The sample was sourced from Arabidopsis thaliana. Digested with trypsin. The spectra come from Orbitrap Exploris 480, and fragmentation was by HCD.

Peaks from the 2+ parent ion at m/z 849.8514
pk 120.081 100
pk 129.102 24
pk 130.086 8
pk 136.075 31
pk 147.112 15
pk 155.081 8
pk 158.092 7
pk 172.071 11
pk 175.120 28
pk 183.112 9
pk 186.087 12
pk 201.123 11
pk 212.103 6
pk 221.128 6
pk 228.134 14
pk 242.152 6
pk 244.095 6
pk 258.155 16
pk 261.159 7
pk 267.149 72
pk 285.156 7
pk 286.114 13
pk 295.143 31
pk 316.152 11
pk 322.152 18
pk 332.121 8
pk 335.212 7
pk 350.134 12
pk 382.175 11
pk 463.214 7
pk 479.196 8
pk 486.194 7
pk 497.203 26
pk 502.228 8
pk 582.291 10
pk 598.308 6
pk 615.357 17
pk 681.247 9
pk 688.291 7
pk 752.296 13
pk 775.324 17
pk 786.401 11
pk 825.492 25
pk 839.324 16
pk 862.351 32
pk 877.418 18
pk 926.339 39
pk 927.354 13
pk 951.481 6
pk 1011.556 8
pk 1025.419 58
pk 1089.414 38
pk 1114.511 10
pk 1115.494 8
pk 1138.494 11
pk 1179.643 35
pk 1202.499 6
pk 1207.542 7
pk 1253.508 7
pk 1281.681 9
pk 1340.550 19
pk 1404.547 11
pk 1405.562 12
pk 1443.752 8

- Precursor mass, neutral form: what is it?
  In daltons, 1697.688, from (m/z − 1.00728) × 2.

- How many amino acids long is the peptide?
  Residue count: 14.

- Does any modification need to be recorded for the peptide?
  Yes, the peptide bears oxidation on M13.

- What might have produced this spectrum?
  - FFSDIYSSADEDM(+15.99)R - 99%

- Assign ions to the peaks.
  120.081 imm(F), 136.075 imm(Y), 158.092 y1-17, 175.120 y1, 258.155 y2-64, 267.149 a2, 295.143 b2, 316.152 SDI internal, 322.152 y2, 332.121 FSD-18 internal, 350.134 FSD internal, 382.175 b3, 463.214 FSDI internal, 479.196 b4-18, 497.203 b4, 502.228 y4-64, 681.247 y5, 688.291 y6-64, 752.296 y6, 775.324 y7-64, 839.324 y7, 862.351 y8-64, 926.339 y8, 1025.419 y9-64, 1089.414 y9, 1138.494 y10-64, 1202.499 y10, 1340.550 y12-64, 1404.547 y12, 1405.562 y12 13C

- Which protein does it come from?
  Protein SGT1 homolog B (SGT1B, Q9SUT5), residues 303 to 316.